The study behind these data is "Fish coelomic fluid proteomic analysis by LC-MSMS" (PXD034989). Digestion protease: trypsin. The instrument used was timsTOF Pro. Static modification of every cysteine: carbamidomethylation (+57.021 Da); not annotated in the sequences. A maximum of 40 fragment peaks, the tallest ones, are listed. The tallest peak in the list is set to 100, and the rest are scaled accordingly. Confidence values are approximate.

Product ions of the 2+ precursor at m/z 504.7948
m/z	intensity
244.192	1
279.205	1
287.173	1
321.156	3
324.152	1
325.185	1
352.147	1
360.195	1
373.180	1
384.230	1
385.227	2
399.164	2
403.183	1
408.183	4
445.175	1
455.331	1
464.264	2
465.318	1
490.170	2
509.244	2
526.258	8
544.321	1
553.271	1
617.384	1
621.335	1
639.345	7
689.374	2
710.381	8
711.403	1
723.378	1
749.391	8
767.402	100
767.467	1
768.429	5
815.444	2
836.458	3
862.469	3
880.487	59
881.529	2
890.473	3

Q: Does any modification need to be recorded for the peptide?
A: No modifications to list.

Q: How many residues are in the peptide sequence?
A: The peptide is 9 residues long.

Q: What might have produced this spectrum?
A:
  KLGAITSYR (prob. 99%)

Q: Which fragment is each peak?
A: 321.156 is y2-NH3; 352.147 is TSY internal; 408.183 is y3-NH3; 465.318 is b5-H2O; 526.258 is y4; 621.335 is y5-H2O; 639.345 is y5; 710.381 is y6; 749.391 is y7-H2O; 767.402 is y7; 862.469 is y8-H2O; 880.487 is y8

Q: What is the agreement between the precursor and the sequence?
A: Taking 504.7955 as the calculated m/z, the error equals -1.3 ppm.

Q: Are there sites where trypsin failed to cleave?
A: 1 missed: after K1.